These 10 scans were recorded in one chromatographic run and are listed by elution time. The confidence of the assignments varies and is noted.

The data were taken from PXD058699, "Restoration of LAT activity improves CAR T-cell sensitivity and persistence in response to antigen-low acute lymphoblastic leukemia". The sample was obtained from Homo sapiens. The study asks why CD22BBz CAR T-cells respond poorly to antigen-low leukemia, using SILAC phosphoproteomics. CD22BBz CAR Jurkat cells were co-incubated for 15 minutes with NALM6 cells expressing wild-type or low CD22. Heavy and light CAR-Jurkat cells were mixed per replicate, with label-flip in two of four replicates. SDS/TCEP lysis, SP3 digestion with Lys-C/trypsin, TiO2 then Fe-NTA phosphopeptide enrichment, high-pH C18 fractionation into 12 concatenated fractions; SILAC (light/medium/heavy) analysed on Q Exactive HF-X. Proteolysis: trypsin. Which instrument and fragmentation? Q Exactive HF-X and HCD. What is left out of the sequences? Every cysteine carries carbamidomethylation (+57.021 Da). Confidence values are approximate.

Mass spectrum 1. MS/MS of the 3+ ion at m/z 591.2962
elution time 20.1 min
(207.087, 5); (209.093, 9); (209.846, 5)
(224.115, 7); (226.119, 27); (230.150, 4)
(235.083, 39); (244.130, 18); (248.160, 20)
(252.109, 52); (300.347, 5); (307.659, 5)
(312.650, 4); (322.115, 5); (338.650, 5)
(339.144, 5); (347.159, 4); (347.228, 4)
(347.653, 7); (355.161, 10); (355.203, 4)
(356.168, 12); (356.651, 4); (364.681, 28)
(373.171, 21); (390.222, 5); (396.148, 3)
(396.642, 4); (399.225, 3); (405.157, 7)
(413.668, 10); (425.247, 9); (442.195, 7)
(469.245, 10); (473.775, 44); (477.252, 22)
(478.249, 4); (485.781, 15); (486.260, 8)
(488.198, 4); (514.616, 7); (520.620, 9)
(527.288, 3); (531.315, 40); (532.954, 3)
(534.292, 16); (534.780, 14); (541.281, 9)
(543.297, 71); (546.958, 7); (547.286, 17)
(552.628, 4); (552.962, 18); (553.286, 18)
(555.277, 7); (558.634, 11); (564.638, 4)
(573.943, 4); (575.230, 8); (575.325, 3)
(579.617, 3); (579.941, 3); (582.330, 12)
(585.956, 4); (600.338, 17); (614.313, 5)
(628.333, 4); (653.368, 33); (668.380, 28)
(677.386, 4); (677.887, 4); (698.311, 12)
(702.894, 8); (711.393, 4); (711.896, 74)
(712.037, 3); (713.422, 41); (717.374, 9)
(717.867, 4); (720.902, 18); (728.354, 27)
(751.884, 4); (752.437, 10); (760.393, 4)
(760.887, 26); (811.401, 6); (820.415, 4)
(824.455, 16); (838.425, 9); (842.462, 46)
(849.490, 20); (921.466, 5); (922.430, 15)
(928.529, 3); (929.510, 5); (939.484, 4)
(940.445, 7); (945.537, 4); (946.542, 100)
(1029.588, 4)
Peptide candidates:
* NHSGS(ph)R(+6)TPPVALNSSR(+6) (toss-up, 55%)
* NHSGSR(+6)T(ph)PPVALNSSR(+6) (toss-up, 45%)
Positional isomers that this scan does not fully resolve.
Labelled peaks, taking the likeliest candidate:
355.203,y3
469.245,y4
582.330,y5
653.368,y6
752.437,y7
849.490,y8
425.247,y8²⁺
946.542,y9
473.775,y9²⁺
717.374,y13²⁺
760.887,y14²⁺
252.109,b2
339.144,b3
413.668,b7²⁺
226.119,y4-H2O²⁺
928.529,y9-H2O
929.510,y9-NH3
1029.588,y10-H2O
668.380,y13-H3PO4²⁺
711.896,y14-H3PO4²⁺
751.884,y14-H2O²⁺
820.415,y15-H2O²⁺
235.083,b2-NH3
322.115,b3-NH3
728.354,b7-H3PO4
364.681,b7-H3PO4²⁺
405.157,b7-NH3²⁺
224.115,a2
558.634,p-H3PO4³⁺
488.198,int GS(ph)R(+6)T

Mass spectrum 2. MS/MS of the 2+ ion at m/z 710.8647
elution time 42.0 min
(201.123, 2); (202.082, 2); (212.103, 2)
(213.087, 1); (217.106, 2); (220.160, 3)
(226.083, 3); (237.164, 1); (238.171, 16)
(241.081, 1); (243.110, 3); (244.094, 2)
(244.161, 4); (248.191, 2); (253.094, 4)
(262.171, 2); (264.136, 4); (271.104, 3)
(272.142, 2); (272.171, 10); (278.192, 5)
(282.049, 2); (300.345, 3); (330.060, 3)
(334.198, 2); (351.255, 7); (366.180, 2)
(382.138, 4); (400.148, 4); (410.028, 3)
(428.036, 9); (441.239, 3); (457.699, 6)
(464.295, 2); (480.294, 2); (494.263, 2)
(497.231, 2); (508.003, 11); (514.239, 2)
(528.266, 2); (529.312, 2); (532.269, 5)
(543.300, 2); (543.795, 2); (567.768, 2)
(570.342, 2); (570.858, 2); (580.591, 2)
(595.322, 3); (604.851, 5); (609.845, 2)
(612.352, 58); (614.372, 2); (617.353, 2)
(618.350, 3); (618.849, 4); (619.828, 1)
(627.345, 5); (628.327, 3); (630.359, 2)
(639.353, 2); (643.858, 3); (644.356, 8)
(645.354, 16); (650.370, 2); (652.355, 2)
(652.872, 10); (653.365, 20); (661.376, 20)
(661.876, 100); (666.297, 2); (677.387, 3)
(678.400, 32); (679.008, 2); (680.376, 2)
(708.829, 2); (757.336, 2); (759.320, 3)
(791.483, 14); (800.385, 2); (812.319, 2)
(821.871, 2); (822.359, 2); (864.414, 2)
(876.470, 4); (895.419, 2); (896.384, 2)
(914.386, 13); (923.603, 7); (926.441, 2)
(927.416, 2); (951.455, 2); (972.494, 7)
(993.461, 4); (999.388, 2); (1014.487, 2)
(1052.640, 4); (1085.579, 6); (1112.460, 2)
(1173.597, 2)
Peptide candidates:
* NS(ph)SEK(+4)LPTELSK(+4) (very likely, 85%)
* NSS(ph)EK(+4)LPTELSK(+4) (long shot, 15%)
Positional isomers that this scan does not fully resolve.
Labelled peaks, taking the likeliest candidate:
238.171,y2
351.255,y3
480.294,y4
678.400,y6
791.483,y7
923.603,y8
1052.640,y9
570.342,y10²⁺
282.049,b2
220.160,y2-H2O
661.376,y6-NH3
604.851,y11-H3PO4²⁺
271.104,b3-H3PO4
400.148,b4-H3PO4
532.269,b5-H3PO4
645.354,b6-H3PO4
972.494,b9-H3PO4
1085.579,b10-H3PO4
661.876,p-H3PO4²⁺
201.123,int LS
244.161,int EK(+4)-H2O
262.171,int EK(+4)
441.239,int LPTE
528.266,int PTELS

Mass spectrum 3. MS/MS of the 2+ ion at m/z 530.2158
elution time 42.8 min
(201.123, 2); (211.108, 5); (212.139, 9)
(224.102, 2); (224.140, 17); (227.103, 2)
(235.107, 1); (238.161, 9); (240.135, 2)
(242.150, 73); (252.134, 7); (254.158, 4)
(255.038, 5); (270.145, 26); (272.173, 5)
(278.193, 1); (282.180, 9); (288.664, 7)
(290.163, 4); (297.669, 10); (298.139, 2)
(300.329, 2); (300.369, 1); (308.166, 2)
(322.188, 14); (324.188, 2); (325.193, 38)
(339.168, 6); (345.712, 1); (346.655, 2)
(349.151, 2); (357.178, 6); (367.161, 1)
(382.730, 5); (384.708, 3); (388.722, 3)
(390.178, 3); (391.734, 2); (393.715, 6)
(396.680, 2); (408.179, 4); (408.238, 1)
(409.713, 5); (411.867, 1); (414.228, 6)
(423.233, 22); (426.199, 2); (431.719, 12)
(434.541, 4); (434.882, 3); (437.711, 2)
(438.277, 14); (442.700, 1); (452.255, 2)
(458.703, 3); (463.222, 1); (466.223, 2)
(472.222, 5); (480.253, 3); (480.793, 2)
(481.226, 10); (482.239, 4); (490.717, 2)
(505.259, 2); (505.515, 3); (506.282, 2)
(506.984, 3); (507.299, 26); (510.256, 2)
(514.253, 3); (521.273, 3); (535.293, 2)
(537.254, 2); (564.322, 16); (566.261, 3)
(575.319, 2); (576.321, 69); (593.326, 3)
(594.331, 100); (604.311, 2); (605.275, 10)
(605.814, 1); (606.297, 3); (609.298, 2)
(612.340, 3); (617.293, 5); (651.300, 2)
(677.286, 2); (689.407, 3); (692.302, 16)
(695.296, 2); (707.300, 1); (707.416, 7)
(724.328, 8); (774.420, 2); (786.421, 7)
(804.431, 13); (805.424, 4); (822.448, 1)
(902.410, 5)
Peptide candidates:
* SS(ph)ISS(ph)ISGR(+6) (likely, 80%)
* S(ph)SISS(ph)ISGR(+6) (long shot, 15%)
Positional isomers that this scan does not fully resolve.
Labelled peaks, taking the likeliest candidate:
238.161,y2
325.193,y3
438.277,y4
605.275,y5
692.302,y6
346.655,y6²⁺
255.038,b2
308.166,y3-NH3
507.299,y5-H3PO4
594.331,y6-H3PO4
297.669,y6-H3PO4²⁺
707.416,y7-H3PO4
437.711,y8-H3PO4²⁺
270.145,b3-H3PO4
357.178,b4-H3PO4
481.226,p-H3PO4²⁺

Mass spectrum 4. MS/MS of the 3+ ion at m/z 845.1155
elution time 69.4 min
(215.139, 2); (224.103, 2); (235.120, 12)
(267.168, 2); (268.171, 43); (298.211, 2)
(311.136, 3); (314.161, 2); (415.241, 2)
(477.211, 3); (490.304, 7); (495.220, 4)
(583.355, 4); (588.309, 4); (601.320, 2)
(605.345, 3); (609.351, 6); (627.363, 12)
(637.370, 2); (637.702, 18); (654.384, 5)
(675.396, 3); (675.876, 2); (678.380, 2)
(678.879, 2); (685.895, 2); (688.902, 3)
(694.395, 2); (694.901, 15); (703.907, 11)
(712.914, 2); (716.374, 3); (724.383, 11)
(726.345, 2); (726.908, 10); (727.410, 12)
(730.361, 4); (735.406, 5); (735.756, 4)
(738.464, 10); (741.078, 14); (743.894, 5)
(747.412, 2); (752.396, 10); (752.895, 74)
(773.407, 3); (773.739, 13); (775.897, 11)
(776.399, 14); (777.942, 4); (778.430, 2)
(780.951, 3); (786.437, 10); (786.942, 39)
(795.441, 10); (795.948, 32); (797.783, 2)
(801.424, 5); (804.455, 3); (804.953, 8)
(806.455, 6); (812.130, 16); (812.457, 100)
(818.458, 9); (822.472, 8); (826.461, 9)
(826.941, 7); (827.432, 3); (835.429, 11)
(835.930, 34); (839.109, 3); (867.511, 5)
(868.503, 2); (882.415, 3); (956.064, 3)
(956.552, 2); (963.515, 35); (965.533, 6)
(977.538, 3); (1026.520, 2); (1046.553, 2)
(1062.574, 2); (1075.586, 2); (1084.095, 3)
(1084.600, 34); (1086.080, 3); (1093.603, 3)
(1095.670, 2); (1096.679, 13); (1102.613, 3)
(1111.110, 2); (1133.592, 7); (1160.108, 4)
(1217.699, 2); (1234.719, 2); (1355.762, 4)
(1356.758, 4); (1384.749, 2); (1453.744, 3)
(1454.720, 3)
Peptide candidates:
* TLPSGS(ph)PR(+6)PGQLER(+6)PTSLALDSR(+6) (long shot, 35%)
* TLPS(ph)GSPR(+6)PGQLER(+6)PTSLALDSR(+6) (long shot, 20%)
Positional isomers that this scan does not fully resolve.
Labelled peaks, taking the likeliest candidate:
268.171,y2
965.533,y9
777.942,y14²⁺
826.461,y15²⁺
956.064,y17²⁺
1160.108,y21²⁺
773.739,y21³⁺
215.139,b2
882.415,b8
1133.592,b21²⁺
1062.574,y20-H3PO4²⁺
1111.110,y21-H3PO4²⁺
775.897,b14-H2O²⁺
776.399,b14-NH3²⁺
1084.600,b21-H3PO4²⁺
812.457,p-H3PO4³⁺
839.109,p-H2O³⁺
298.211,int LAL

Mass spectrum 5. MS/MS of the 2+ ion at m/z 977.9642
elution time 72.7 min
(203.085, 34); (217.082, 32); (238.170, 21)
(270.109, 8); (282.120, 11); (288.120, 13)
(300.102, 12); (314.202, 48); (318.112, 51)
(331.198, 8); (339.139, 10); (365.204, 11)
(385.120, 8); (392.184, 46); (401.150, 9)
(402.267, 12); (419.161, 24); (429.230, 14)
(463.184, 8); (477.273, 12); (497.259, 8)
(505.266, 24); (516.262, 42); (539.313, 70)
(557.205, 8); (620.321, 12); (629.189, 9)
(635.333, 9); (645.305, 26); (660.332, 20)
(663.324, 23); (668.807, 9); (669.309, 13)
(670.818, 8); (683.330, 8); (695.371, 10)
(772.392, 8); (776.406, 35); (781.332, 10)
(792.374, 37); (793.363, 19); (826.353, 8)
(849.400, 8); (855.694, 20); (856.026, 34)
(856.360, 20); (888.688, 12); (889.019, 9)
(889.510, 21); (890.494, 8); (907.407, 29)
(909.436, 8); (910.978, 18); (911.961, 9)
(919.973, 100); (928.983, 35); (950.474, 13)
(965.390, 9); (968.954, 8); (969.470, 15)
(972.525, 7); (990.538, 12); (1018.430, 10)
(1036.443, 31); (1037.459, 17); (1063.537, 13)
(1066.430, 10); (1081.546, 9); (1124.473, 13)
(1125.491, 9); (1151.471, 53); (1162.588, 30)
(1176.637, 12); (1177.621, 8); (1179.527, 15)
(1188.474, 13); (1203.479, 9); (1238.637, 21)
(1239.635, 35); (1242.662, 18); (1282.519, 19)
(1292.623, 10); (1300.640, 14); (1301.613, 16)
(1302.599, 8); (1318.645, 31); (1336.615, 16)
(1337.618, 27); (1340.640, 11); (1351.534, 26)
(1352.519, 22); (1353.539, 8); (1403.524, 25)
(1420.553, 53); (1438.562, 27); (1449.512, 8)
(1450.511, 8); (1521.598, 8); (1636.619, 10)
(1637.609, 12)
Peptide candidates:
* HGSGPNIILTGDSS(ph)PGFSK(+4) (likely, 80%)
* HGSGPNIILTGDS(ph)SPGFSK(+4) (long shot, 15%)
Positional isomers that this scan does not fully resolve.
Labelled peaks, taking the likeliest candidate:
238.170,y2
539.313,y5
965.390,y9
1179.527,y11
909.436,y18²⁺
282.120,b3
339.139,b4
663.324,b7
776.406,b8
990.538,b10
1162.588,b12
695.371,y7-H3PO4
1081.546,y11-H3PO4
645.305,b7-H2O
972.525,b10-H2O
1318.645,b14-H3PO4
928.983,p-H3PO4²⁺
968.954,p-H2O²⁺

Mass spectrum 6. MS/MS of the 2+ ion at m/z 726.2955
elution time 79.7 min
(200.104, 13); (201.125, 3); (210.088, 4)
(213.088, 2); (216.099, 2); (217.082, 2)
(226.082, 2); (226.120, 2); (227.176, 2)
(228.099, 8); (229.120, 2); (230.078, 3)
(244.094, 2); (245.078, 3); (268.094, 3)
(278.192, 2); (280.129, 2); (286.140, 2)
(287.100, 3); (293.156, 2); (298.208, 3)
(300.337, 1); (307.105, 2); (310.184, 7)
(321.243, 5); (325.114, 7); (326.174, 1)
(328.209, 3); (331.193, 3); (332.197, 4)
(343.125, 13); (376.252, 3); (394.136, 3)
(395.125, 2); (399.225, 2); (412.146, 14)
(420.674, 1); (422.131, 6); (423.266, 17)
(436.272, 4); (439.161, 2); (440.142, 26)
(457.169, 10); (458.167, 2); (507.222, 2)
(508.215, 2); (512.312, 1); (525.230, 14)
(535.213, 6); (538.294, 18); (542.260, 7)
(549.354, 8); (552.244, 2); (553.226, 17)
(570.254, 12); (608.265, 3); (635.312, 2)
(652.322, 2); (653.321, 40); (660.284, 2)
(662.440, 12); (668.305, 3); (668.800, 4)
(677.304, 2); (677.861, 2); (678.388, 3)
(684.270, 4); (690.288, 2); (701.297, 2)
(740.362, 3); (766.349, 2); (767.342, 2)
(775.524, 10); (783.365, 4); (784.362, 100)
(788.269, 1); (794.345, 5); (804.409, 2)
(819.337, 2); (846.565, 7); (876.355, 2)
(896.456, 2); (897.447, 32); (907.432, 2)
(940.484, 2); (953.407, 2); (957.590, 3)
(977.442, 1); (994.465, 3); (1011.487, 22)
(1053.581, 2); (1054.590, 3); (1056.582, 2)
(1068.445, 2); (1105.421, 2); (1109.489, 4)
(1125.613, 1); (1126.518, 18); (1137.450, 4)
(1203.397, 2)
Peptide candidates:
* GS(ph)TDNLMDDIER(+6) (likely, 80%)
* GST(ph)DNLMDDIER(+6) (long shot, 15%)
Positional isomers that this scan does not fully resolve.
Labelled peaks, taking the likeliest candidate:
310.184,y2
423.266,y3
538.294,y4
653.321,y5
784.362,y6
897.447,y7
1011.487,y8
1126.518,y9
293.156,y2-NH3
635.312,y5-H2O
766.349,y6-H2O
767.342,y6-NH3
994.465,y8-NH3
1109.489,y9-NH3
228.099,b3-H3PO4
343.125,b4-H3PO4
457.169,b5-H3PO4
570.254,b6-H3PO4
701.297,b7-H3PO4
677.304,p-H3PO4²⁺
201.125,int DI-CO
217.082,int TD
229.120,int DI
230.078,int DN

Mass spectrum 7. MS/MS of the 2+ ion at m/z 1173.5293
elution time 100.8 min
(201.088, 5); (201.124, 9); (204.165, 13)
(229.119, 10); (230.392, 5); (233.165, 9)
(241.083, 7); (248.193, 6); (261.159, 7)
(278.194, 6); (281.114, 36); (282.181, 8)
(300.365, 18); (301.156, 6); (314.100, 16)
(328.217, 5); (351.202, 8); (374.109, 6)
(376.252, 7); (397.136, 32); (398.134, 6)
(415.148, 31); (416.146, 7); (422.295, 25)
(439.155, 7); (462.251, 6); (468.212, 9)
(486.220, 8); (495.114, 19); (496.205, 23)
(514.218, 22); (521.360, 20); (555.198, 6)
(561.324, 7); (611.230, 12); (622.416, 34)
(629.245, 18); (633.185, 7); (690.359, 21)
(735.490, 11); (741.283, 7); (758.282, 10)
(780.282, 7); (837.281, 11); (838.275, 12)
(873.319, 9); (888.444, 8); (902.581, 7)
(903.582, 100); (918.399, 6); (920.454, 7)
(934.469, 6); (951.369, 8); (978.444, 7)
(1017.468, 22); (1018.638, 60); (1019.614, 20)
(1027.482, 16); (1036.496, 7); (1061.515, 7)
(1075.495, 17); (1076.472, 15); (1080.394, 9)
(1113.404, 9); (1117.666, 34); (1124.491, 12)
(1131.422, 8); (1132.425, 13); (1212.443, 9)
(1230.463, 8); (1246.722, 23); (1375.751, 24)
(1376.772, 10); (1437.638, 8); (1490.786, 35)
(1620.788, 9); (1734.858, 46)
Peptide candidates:
* DS(ph)ETVDEDEEVDPALTVGTIK(+4) (very likely, 90%)
* DSET(ph)VDEDEEVDPALTVGTIK(+4) (long shot, 5%)
Positional isomers that this scan does not fully resolve.
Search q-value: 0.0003
Labelled peaks, taking the likeliest candidate:
422.295,y4
521.360,y5
622.416,y6
735.490,y7
903.582,y9
1117.666,y11
1246.722,y12
1375.751,y13
1490.786,y14
1734.858,y16
314.100,b3-H3PO4
415.148,b4-H3PO4
495.114,b4-H2O
514.218,b5-H3PO4
629.245,b6-H3PO4
758.282,b7-H3PO4
873.319,b8-H3PO4
1230.463,b11-H3PO4
201.124,int TV
229.119,int EV
282.181,int PAL

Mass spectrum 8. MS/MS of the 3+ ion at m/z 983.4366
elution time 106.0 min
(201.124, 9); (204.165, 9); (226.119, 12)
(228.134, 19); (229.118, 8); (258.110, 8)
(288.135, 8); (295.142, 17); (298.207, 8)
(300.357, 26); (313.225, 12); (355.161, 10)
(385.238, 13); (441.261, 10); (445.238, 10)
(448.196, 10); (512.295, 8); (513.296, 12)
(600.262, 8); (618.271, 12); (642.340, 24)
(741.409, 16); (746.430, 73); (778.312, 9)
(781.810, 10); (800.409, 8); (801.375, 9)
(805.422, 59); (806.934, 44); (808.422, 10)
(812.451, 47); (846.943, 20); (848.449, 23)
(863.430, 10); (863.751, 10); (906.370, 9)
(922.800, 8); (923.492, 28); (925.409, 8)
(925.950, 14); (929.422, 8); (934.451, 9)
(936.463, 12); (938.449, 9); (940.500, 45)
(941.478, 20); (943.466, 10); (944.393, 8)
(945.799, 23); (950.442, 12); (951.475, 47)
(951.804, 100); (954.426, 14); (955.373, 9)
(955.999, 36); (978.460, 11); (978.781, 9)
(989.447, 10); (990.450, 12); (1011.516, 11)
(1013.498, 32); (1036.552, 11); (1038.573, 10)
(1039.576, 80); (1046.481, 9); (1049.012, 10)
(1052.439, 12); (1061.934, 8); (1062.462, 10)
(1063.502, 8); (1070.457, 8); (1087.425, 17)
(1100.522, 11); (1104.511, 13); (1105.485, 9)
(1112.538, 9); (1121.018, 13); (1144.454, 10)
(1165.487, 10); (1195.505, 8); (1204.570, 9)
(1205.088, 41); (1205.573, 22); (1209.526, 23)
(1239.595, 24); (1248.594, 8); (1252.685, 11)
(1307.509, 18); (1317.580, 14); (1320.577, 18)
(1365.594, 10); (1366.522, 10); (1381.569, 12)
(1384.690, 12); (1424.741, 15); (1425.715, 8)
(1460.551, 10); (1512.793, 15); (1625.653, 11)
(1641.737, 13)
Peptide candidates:
* FYHS(ph)TGSLNGYGCGDNVVQAVEQYAK(+4) (toss-up, 45%)
* FYHSTGS(ph)LNGYGCGDNVVQAVEQYAK(+4) (toss-up, 40%)
* FYHST(ph)GSLNGYGCGDNVVQAVEQYAK(+4) (long shot, 15%)
Positional isomers that this scan does not fully resolve.
Labelled peaks, taking the likeliest candidate:
385.238,y3
513.296,y4
642.340,y5
741.409,y6
812.451,y7
940.500,y8
1039.576,y9
1252.685,y11
1424.741,y13
448.196,b3
1087.425,b9
1144.454,b10
1307.509,b11
955.373,b17²⁺
204.165,y2-H2O
923.492,y8-NH3
618.271,b5-H3PO4
989.447,b9-H3PO4
1046.481,b10-H3PO4
1209.526,b11-H3PO4
906.370,b17-H3PO4²⁺
990.450,b9-H3PO4+i

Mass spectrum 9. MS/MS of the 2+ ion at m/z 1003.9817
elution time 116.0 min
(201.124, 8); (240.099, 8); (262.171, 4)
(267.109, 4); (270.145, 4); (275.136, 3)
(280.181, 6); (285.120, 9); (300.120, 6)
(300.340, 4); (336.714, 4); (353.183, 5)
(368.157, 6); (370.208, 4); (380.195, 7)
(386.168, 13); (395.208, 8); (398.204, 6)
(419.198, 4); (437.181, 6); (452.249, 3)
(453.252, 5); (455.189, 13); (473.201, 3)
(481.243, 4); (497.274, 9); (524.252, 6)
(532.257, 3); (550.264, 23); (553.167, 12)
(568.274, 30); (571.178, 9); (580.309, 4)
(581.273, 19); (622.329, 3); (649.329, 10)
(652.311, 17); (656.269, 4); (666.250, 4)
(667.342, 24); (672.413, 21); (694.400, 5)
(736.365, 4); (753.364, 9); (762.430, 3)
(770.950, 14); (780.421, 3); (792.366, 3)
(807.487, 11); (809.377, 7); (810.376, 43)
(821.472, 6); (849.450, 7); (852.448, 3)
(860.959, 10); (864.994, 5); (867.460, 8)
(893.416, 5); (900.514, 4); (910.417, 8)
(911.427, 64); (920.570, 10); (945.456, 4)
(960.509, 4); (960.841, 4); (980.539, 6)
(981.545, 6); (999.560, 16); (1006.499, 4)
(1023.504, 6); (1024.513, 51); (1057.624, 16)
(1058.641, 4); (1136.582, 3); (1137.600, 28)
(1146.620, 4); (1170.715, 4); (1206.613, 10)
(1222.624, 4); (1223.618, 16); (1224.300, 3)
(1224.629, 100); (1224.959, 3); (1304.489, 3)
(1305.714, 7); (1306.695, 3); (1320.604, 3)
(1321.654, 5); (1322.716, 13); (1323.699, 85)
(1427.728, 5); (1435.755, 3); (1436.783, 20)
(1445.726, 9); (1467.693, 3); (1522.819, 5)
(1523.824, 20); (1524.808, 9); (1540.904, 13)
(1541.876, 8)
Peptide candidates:
* STS(ph)QSIVSLLTGTAGEDEK(+4) (toss-up, 60%)
* S(ph)TSQSIVSLLTGTAGEDEK(+4) (long shot, 20%)
* ST(ph)SQSIVSLLTGTAGEDEK(+4) (long shot, 15%)
Positional isomers that this scan does not fully resolve.
Labelled peaks, taking the likeliest candidate:
280.181,y2
395.208,y3
524.252,y4
581.273,y5
652.311,y6
753.364,y7
810.376,y8
911.427,y9
1024.513,y10
1137.600,y11
1224.629,y12
1323.699,y13
1436.783,y14
1523.824,y15
571.178,b5
262.171,y2-H2O
792.366,y8-H2O
893.416,y9-H2O
1006.499,y10-H2O
1206.613,y12-H2O
860.959,y17-H3PO4²⁺
386.168,b4-H3PO4
473.201,b5-H3PO4
553.167,b5-H2O
666.250,b6-H2O
201.124,int SI

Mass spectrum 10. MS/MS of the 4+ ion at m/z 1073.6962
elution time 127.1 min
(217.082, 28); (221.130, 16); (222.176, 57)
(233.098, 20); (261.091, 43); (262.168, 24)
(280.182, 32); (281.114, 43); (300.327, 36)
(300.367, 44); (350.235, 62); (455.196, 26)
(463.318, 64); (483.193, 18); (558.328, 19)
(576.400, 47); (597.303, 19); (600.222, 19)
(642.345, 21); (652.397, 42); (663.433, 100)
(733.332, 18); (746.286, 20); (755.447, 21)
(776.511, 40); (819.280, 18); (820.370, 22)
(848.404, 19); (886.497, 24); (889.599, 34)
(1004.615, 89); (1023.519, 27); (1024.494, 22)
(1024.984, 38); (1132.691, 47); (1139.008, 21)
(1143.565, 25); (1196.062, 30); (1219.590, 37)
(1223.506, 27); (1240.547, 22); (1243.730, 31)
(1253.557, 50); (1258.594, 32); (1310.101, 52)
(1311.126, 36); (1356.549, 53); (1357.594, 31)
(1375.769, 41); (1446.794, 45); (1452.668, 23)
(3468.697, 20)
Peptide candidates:
* MESEGGADDS(ph)AEEGDLLDDDDNEDR(+6)GDDQLELIK(+4)DDEK(+4) (toss-up, 40%)
* MES(ph)EGGADDSAEEGDLLDDDDNEDR(+6)GDDQLELIK(+4)DDEK(+4) (long shot, 20%)
Positional isomers that this scan does not fully resolve.
Labelled peaks, taking the likeliest candidate:
280.182,y2
642.345,y5
755.447,y6
1023.519,y17²⁺
1196.062,y20²⁺
1253.557,y21²⁺
1310.101,y22²⁺
1452.668,y25²⁺
261.091,b2
262.168,y2-H2O
233.098,a2